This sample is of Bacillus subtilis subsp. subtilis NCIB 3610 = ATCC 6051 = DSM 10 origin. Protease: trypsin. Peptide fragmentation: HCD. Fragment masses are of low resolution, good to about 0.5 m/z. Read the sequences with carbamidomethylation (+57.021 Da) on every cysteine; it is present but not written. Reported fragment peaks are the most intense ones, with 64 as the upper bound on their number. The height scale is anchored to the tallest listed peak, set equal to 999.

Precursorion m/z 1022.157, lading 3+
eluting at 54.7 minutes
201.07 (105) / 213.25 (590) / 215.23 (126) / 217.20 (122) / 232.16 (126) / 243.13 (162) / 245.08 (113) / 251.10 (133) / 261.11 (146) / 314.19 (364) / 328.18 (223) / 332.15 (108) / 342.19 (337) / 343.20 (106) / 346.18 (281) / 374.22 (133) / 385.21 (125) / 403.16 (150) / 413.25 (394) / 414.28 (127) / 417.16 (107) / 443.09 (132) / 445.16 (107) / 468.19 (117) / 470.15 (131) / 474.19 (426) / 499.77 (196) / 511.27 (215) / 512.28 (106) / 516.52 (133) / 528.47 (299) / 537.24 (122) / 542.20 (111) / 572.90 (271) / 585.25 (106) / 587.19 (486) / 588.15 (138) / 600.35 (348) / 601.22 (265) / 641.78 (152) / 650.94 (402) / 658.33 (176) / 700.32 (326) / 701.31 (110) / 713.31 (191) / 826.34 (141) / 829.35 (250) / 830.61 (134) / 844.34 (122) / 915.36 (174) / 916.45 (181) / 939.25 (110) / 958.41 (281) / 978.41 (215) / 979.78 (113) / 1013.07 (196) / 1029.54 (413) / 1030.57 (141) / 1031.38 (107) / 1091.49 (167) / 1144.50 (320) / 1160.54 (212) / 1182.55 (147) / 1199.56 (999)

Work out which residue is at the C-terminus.
Residue: arginine (R).

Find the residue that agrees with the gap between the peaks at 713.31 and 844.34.
The residue matching the gap of 131.03 is methionine (M), residue mass 131.04.

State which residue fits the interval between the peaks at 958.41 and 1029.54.
Gap: 71.13 | Match: alanine (A) | Residue mass: 71.04

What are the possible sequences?
IREQADMATGAVGMITDGSMAEEILQNGR
Conf.: 0.99
Alternatives: none

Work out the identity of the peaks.
232.16 → y2+
346.18 → y3+
474.19 → y4+
587.19 → y5+
700.32 → y6+
829.35 → y7+
958.41 → y8+
1029.54 → y9+
1160.54 → y10+
713.31 → b6+
844.34 → b7+
915.36 → b8+
537.24 → b10++
1144.50 → b11+
572.90 → b11++
650.94 → b13++
826.34 → b7-H2O+
588.15 → y5+ iso1
701.31 → y6+ iso1
1030.57 → y9+ iso1

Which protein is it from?
NADPH dehydrogenase (namA, P54550), residues 272 to 300.

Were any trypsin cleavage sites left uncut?
Yes: after R2 (1 in all).

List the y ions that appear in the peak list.
y2, y3, y4, y5, y6, y7, y8, y9 and y10.

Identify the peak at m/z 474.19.
That peak, m/z 474.19, is y4+: the last 4 residues (QNGR), charge 1+.